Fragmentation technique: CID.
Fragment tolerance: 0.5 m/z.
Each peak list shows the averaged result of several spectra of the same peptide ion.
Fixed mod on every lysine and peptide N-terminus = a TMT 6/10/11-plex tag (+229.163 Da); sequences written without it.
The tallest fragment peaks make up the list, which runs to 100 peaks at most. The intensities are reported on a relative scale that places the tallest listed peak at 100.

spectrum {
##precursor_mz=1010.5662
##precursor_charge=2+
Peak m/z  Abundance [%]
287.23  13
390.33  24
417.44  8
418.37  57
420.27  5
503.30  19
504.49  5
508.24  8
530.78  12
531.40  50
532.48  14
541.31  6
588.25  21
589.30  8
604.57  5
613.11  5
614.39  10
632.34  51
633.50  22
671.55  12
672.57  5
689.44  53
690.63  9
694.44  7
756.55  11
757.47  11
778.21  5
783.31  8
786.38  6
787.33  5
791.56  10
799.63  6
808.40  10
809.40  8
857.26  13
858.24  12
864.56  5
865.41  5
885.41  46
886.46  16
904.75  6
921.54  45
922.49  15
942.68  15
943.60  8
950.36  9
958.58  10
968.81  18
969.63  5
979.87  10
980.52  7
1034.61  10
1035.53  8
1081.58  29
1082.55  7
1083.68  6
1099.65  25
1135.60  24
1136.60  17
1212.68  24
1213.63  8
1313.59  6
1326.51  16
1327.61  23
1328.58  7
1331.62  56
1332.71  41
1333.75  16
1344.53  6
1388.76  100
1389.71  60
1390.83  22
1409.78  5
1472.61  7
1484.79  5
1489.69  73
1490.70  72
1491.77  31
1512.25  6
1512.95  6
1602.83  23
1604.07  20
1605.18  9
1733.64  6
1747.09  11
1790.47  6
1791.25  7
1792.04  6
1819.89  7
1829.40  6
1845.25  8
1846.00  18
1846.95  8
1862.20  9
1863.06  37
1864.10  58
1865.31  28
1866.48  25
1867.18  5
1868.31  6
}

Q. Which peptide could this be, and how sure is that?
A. GMLTGPVTILNWSFVR (0.99)

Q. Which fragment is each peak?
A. 287.23 = b1, 390.33 = a2, 418.37 = b2, 503.30 = a3, 508.24 = y4, 531.40 = b3, 532.48 = b3 M+1, 614.39 = b4-H2O, 632.34 = b4, 633.50 = b4 M+1, 671.55 = b5-H2O, 672.57 = b5-H2O M+1, 689.44 = b5, 690.63 = b5 M+1, 694.44 = y5, 786.38 = b6, 808.40 = y6, 885.41 = b7, 886.46 = b7 M+1, 921.54 = y7, 922.49 = y7 M+1, 958.58 = a8, 1034.61 = y8, 1035.53 = y8 M+1, 1081.58 = b9-H2O, 1082.55 = b9-H2O M+1, 1099.65 = b9, 1135.60 = y9, 1136.60 = y9 M+1, 1212.68 = b10, 1213.63 = b10 M+1, 1313.59 = y11-H2O, 1326.51 = b11, 1331.62 = y11, 1332.71 = y11 M+1, 1388.76 = y12, 1389.71 = y12 M+1, 1484.79 = a12, 1489.69 = y13, 1490.70 = y13 M+1, 1512.95 = b12, 1602.83 = y14, 1747.09 = b14, 1846.00 = b15, 1846.95 = b15 M+1

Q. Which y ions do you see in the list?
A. y4, y5, y6, y7, y8, y9, y11, y12, y13 and y14.

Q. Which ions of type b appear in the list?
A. b1, b2, b3, b4, b5, b6, b7, b9, b10, b11, b12, b14 and b15.

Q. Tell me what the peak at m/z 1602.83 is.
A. Assignment for m/z 1602.83: y14, i.e. the last 14 residues (LTGPVTILNWSFVR), charge 1+.